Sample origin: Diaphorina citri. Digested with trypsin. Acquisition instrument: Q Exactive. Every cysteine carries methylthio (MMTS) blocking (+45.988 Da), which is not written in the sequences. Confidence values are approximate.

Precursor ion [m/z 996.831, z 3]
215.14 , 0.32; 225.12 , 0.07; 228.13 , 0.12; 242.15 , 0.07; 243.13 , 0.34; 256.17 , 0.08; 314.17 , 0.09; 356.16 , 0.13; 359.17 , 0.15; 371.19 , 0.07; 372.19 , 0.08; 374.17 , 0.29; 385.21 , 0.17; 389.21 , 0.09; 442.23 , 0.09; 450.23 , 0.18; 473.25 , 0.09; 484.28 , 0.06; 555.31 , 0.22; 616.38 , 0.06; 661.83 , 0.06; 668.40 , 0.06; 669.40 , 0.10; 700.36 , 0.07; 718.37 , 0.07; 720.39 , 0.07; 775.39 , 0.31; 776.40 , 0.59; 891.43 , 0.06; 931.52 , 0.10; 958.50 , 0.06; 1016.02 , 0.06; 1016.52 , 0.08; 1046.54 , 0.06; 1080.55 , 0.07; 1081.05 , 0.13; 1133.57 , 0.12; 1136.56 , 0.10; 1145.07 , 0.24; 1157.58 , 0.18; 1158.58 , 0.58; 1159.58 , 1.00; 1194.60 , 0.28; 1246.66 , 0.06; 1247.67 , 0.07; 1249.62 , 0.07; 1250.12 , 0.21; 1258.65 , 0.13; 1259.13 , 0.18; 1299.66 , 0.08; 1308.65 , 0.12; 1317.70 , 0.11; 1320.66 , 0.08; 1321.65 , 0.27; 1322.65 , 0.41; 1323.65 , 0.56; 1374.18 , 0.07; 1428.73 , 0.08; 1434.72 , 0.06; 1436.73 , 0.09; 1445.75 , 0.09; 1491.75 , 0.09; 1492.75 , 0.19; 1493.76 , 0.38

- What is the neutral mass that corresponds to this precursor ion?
  Subtract 1.00728 from the m/z and multiply the result by 3: 2987.471 Da.

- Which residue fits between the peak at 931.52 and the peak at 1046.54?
  Measured gap 115.02 versus residue mass 115.03: a match to aspartate (D).

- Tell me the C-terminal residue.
  Lysine, i.e. K.

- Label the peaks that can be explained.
  389.21 = y_3 +NQK, 616.38 = y_5 +KV, 931.52 = y_8 +SLD, 1046.54 = y_9 +D, 1133.57 = y_10 +S, 1246.66 = y_11 +L, 1317.70 = y_12 +A, 1445.75 = y_13 +Q, 958.50 = y_17++, 1016.02 = y_18++ +D, 1080.55 = y_19++ +E, 1145.07 = y_20++ +E, 1194.60 = y_21++ +V, 1258.65 = y_22++ +Q, 243.13 = b_2 +EI, 374.17 = b_3 +M, 473.25 = b_4 +V, 700.36 = b_6 +QV, 372.19 = y_3-NH3, 1428.73 = y_13-NH3, 1136.56 = y_20-NH3++, 1249.62 = y_22-H2O++, 1250.12 = y_22-NH3++, 1299.66 = y_23-NH3++, 225.12 = b_2-H2O, 356.16 = b_3-H2O, 215.14 = a_2, 359.17 = int MVQ, 1081.05 = y_19++ 13C, 1247.67 = y_11 13C

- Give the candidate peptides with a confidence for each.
  EIMVQVEEDQTQIQALSDSLDKVNQK
Probability: 0.99

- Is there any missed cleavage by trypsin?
  Missed cleavages: 1; C-terminal to K22.

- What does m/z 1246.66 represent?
  That's y_11 at m/z 1246.66, in other words the last 11 residues (LSDSLDKVNQK), charge 1+.

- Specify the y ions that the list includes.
  y3, y5, y8, y9, y10, y11, y12, y13, y17, y18, y19, y20, y21 and y22.